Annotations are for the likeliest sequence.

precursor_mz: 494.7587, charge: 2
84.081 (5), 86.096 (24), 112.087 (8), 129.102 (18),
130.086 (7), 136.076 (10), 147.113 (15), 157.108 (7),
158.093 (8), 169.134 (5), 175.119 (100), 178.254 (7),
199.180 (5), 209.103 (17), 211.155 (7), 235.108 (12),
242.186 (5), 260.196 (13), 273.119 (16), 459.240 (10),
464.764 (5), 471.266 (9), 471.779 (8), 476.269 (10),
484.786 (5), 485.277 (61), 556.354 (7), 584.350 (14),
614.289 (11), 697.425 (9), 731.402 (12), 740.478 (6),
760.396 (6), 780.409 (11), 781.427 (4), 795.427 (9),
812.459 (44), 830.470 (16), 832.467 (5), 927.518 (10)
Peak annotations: 147.113 -> y1 | 780.409 -> y6 | 459.240 -> y7++ | 209.103 -> b2 | 614.289 -> b5 | 129.102 -> y1-H2O | 130.086 -> y1-NH3 | 84.081 -> Imm-K-NH3 | 86.096 -> Imm-L/I | 136.076 -> Imm-Y
Leading candidate: AHYLEVEK (near certain, 98%)
Error: +0.3 ppm; Matched intensity: 23%; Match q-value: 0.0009; Order not shown by the fragments: Y3-E5, V6-E7

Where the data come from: The sample: organism: Saccharomyces cerevisiae. The proteins underwent trypsin digestion. The experiment used HCD for fragmentation.